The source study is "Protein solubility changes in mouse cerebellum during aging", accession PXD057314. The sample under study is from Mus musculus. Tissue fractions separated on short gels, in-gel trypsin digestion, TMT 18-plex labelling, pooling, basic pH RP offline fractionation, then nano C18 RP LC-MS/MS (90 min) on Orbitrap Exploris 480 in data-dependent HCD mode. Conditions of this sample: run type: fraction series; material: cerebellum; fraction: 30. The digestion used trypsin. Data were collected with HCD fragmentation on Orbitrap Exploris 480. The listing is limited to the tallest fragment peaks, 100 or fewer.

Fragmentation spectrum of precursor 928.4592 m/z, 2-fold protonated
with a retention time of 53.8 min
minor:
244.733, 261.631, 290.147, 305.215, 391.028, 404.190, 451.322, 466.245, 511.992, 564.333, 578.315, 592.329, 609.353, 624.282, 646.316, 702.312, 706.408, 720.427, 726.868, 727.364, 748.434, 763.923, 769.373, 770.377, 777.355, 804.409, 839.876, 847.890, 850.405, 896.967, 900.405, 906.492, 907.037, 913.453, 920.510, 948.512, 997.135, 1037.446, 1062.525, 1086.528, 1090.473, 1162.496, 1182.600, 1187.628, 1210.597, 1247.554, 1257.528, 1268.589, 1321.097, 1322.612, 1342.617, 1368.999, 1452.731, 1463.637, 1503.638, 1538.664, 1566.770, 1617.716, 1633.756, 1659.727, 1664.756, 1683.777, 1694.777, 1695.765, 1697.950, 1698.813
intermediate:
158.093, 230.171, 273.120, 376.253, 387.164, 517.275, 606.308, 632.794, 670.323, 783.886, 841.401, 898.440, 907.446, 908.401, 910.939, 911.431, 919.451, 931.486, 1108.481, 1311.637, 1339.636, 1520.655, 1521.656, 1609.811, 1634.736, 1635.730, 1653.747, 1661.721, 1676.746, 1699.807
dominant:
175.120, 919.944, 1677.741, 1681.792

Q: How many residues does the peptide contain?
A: Peptide length = 13 residues.

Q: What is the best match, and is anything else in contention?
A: [+304.2071]-ASERAEMMELNDR (firm)

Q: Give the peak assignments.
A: 919.944 = prec-NH3(2+), 175.120 = y1, 1681.792 = b12, 919.451 = prec-H2O(2+), 517.275 = y4, 841.401 = b12(2+), 1108.481 = y9, 1339.636 = b9, 908.401 = y7, 376.253 = b1, 632.794 = y10(2+), 1311.637 = a9, 387.164 = y3-NH3, 158.093 = y1-NH3, 931.486 = b6-NH3, 273.120 = y2-NH3, 670.323 = b9(2+), 783.886 = b11(2+), 1566.770 = b11, 948.512 = b6, 290.147 = y2, 920.510 = a6, 748.434 = b4, 592.329 = b3, 646.316 = y5, 305.215 = cleaved tag, 1322.612 = b9-NH3, 404.190 = y3, 1463.637 = y12-NH3, 624.282 = y10-NH3(2+), 1247.554 = y10-NH3, 777.355 = y6, 1452.731 = b10, 1182.600 = a8, 1062.525 = b7-NH3, 1664.756 = b12-NH3, 466.245 = b6-NH3(2+), 1090.473 = y9-H2O, 727.364 = b10(2+) isotope, 564.333 = a3, 1037.446 = y8, 726.868 = b10(2+), 1210.597 = b8

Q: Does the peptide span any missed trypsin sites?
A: 1, after R4.